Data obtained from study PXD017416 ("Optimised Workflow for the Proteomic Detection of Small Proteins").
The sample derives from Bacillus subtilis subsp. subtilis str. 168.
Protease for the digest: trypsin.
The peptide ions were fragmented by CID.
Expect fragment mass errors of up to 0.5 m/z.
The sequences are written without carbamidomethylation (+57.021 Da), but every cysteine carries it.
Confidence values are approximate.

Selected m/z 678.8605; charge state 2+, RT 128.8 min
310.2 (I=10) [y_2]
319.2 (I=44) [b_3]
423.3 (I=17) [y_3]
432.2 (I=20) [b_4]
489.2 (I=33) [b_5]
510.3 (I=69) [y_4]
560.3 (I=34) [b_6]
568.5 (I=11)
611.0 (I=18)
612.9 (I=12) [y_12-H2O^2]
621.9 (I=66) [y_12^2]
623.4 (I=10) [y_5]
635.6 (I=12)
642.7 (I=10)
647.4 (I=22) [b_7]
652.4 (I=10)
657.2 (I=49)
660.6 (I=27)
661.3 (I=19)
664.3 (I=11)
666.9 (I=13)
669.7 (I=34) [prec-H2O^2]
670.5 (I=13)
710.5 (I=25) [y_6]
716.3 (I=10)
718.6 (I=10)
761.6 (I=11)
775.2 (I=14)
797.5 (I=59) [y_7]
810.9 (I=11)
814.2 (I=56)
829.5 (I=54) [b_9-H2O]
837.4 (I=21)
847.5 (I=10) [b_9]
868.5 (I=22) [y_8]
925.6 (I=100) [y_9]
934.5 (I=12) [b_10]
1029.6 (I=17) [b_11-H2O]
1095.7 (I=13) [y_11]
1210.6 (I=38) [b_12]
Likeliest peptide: [Carbamyl]-AFGLGASSLSLYK, fairly high, 90%
Formula: C62H97N15O19
Theoretical neutral mass: 1355.7085 Da
Intensity explained: 69%
Bond coverage: 12 of 12
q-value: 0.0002
Measured neutral mass: 1355.706 Da